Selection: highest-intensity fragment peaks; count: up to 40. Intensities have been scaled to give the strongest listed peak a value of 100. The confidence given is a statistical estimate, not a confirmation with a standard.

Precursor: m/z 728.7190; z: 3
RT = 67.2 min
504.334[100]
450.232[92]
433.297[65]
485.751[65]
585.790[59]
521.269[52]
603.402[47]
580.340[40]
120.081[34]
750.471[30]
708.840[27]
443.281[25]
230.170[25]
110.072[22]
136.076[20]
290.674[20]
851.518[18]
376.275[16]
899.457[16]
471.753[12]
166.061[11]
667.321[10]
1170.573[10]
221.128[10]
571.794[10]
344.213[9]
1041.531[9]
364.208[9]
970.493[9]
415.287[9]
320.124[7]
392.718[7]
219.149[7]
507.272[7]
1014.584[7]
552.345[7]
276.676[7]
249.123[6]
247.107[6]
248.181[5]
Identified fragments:
ion	m/z
y1	376.275
y2	433.297
y3	504.334
y4	603.402
y5	750.471
y6	851.518
y7	1014.584
b1	344.213
b2	443.281
b3	580.340
b3^2+	290.674
b4^2+	364.208
b5^2+	392.718
b6	899.457
b6^2+	450.232
b7	970.493
b7^2+	485.751
b8	1041.531
b8^2+	521.269
b9	1170.573
b9^2+	585.790
b10^2+	667.321
b11-H2O^2+	708.840
a2	415.287
a3	552.345
internal-TF-CO	221.128
internal-TF	249.123
internal-FGD	320.124
immonium H	110.072
immonium F	120.081
immonium Y	136.076
tag ion	230.170
Candidate peptides:
#1 (tmt)-NVHFGDAAEYTFVAGK(tmt) (prob. 0.99)
Mods: a TMT 6/10/11-plex tag on the N-terminus and a TMT 6/10/11-plex tag on K16
Calculated monoisotopic mass: 2183.1417 Da
Mass error: -3.0 ppm
Cleavages seen: 15 of 15
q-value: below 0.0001
Protein's organism: Equus caballus

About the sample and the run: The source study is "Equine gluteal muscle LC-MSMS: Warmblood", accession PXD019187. The sample was sourced from Equus caballus. The proteins had been digested by trypsin. Instrument | Q Exactive HF.